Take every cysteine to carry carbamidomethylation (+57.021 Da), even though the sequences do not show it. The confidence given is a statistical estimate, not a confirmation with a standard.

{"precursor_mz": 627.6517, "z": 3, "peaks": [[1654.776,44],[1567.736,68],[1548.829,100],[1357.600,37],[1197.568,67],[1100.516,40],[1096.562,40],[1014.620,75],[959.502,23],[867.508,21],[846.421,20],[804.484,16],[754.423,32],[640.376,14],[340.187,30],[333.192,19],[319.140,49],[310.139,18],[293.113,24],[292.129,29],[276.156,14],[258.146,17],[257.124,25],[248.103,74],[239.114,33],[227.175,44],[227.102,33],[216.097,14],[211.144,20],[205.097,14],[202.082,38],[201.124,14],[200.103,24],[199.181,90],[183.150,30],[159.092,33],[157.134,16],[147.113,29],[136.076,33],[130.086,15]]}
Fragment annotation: 147.113: y1 +K, 333.192: y2 +W, 1100.516: y8, 1197.568: y9 +P, 1357.600: y10 +C, 1567.736: y12 +PI, 1654.776: y13 +S, 227.175: b2 +LL, 130.086: y1-NH3, 199.181: a2, 159.092: W immonium
Hits:
1) LLSPICPHLCEDIWK, high, 99%
Mods: only the fixed ones
Elemental formula: C85H133N21O23S2
Calculated mass: 1879.9325 Da
Precursor mass error: +0.4 ppm
Bonds covered: 7 of 14
Protein: Leucine--tRNA ligase (NEMVEDRAFT_v1g107236, A7S771)
Residues: 120-134
Residues the ladder does not order: P4-I5, H8-I13

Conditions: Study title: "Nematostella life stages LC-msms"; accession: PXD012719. Source species: Nematostella vectensis. enzyme=trypsin. The spectra were recorded on Q Exactive. Charge deconvolution was applied to those fragments whose charge was readable.